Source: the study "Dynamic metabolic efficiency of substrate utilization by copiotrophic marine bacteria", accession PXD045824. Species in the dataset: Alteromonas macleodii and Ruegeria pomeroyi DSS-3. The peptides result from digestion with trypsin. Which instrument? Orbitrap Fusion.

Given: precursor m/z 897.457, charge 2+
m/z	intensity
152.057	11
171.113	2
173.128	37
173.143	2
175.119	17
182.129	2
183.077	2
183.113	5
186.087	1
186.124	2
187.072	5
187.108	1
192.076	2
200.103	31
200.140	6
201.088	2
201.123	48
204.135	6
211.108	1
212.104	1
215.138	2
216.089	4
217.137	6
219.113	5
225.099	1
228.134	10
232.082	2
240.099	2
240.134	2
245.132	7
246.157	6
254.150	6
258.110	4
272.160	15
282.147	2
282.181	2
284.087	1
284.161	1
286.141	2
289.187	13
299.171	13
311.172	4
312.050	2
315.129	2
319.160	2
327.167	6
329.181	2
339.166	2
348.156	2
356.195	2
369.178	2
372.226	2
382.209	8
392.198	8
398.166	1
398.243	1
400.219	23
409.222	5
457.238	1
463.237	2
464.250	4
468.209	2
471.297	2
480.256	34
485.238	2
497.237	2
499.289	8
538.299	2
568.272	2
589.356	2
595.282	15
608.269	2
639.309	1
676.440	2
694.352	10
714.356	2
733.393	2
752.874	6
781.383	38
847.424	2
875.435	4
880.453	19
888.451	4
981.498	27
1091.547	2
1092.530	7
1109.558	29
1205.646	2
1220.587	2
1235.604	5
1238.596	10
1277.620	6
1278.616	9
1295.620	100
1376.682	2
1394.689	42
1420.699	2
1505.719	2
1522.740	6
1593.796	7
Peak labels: internal VA (171.113), a2 (173.128), y1 (175.119), b2-H2O (183.113), internal GE (187.072), internal VS (187.108), internal AQ (200.103), internal QV-CO (200.140), b2 (201.123), internal QV (228.134), internal EQ-H2O (240.099), y2 (246.157), b3-H2O (254.150), internal EQ (258.110), b3 (272.160), internal VGE (286.141), internal VAQ (299.171), internal QTV-H2O (311.172), internal GEQ (315.129), internal QTV (329.181), internal AQVG (356.195), a4 (372.226), b4-H2O (382.209), internal VAQV (398.243), b4 (400.219), y3 (409.222), y4 (480.256), b5 (499.289), b6-H2O (538.299), y5 (595.282), y12-H2O 2+ (639.309), y6 (694.352), y14-H2O 2+ (752.874), y7 (781.383), y8 (880.453), p-H2O 2+ (888.451), y9 (981.498), y10-H2O (1091.547), y10-NH3 (1092.530), y10 (1109.558), y11-H2O (1220.587), y11 (1238.596), y12-H2O (1277.620), y12-H2O isotope (1278.616), y12 (1295.620), y13-H2O (1376.682), y13 (1394.689), y14-NH3 (1505.719), y14 (1522.740), y15 (1593.796)
Assignment: TVAQVGEQTVSVDAYAR, 99%
Calculated mass: 1792.8955 Da; Bond coverage: 15 of 16; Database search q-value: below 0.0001; Protein: PpiC domain-containing protein (SPO2145, Q5LRI3); Taxon: Ruegeria pomeroyi; Observed mass: 1792.899 Da